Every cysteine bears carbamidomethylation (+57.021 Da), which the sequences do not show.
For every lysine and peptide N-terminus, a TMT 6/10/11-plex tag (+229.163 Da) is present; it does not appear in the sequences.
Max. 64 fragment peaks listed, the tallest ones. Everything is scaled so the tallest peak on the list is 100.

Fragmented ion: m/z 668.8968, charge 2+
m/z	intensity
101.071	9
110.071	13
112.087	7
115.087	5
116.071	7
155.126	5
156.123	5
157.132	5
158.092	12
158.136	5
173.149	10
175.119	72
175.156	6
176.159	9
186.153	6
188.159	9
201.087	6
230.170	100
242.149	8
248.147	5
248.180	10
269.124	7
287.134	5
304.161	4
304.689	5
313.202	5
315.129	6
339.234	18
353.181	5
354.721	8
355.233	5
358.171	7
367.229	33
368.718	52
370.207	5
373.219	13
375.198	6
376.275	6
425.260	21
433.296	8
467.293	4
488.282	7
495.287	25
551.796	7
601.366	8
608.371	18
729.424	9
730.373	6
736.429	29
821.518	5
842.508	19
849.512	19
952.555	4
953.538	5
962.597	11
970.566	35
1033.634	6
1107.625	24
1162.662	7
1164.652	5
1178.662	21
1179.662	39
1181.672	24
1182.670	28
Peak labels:
mz,ion
175.12,y1
304.16,y2
375.20,y3
488.28,y4
601.37,y5
729.42,y6
842.51,y7
970.57,y8
367.23,b1
495.29,b2
608.37,b3
736.43,b4
368.72,b4^2
849.51,b5
425.26,b5^2
962.60,b6
1033.63,b7
158.09,y1-NH3
287.13,y2-NH3
358.17,y3-NH3
952.56,y8-H2O
953.54,y8-NH3
339.23,a1
467.29,a2
821.52,a5
201.09,internal AE
242.15,internal QL
355.23,internal LQL
370.21,internal QLQ
101.07,immonium Q
110.07,immonium H
112.09,immonium R-NH3
230.17,whole tag
Best candidate: HQLQLLAER
Match confidence: very strong
Mods: only the fixed ones; Calculated monoisotopic mass: 1335.7826 Da; Share of listed intensity explained: 65%; Bonds covered: 8 of 8; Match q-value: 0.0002; Neutral mass: 1335.779 Da; Residues the ladder does not order: none

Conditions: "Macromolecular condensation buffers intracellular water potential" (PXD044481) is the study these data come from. The biological material was derived from Mus musculus. Sample details: material: primary lung fibroblasts; tmt channels: control, hypoosmotic, hyperosmotic, low temperature, high temperature (duplicates) mixed in one run. Enzyme used for proteolysis: trypsin. Fragment spectra were generated by HCD and measured on Q Exactive.